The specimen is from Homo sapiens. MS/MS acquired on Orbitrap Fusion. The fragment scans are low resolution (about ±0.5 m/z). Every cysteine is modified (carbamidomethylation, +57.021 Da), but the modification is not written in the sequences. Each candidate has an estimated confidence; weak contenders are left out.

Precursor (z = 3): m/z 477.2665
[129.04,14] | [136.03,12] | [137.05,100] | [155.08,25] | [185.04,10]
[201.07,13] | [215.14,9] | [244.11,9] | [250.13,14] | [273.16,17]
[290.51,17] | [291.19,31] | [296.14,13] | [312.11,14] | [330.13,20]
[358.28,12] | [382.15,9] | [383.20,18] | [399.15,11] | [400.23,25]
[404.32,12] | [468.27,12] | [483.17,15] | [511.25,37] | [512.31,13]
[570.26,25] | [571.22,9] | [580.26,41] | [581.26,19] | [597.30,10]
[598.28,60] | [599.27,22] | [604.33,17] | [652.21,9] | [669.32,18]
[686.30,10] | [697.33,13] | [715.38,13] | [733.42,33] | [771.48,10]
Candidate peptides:
1) R[Label:13C(6)15N(4)]ESQSVEEALK[Label:13C(6)15N(2)]K[Label:13C(6)15N(2)] - secure
PTMs: a heavy SILAC label on R1, a heavy SILAC label on K11 and a heavy SILAC label on K12; Chemical formula: C40[13C]18H102N10[15N]8O22; Monoisotopic mass: 1428.7783 Da; Mass error: -0.4 ppm; Intensity explained: 60%; Cleavages seen: 9 of 11
Assigned peaks: 137.05 -> y1-H2O, 598.28 -> b5, 580.26 -> b5-H2O, 511.25 -> b4, 733.42 -> y6, 291.19 -> y2, 155.08 -> y1, 570.26 -> b10²⁺ or a5, 599.27 -> b5 M+1, 383.20 -> b3, 604.33 -> y5, 273.16 -> y2-H2O, 697.33 -> b6, 512.31 -> b4 M+1, 296.14 -> b2, 404.32 -> y3